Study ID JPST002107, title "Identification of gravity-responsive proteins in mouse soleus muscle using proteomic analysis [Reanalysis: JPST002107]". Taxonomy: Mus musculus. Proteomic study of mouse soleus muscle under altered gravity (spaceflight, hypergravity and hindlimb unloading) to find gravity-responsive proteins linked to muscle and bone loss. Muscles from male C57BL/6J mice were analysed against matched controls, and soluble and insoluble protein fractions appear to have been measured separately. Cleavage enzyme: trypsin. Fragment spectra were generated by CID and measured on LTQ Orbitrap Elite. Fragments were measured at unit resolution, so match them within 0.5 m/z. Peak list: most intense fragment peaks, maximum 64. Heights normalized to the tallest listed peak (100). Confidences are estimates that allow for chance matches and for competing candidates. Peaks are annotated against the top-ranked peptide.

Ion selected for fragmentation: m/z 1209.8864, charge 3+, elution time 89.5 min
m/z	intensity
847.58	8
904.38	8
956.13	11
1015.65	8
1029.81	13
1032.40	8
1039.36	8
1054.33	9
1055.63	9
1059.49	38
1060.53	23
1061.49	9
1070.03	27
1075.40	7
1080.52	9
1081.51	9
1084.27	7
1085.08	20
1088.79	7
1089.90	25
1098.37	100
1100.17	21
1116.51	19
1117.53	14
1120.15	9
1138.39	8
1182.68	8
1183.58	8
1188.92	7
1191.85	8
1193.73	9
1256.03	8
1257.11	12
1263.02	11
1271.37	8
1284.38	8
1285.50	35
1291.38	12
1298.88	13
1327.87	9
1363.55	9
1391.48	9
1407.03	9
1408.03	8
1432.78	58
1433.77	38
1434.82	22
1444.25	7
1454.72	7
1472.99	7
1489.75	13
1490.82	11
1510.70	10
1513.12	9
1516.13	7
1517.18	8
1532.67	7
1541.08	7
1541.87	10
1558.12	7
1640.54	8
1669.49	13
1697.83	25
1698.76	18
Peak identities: b17++ (1029.81), y9 (1059.49), y9 13C (1060.53), b18++ (1098.37), y27+++ (1100.17), y19++ (1116.51), y21++ (1263.02), b21++ (1285.50), y23++ (1391.48), b23++ (1407.03), y12 (1432.78), y12 13C (1433.77), y24++ (1472.99), b25++ (1516.13), y25++ (1541.08), b27++ or y27-H2O++ (1640.54), b28++ or y28-H2O++ (1697.83)
Interpretation: SKDSEHYK[+58.0055]AYEDAAEEFHPYIPFFATFDSK - 0.30; alternatively SK[+58.0055]DSEHYKAYEDAAEEFHPYIPFFATFDSK - 0.05; alternatively none of these - 0.65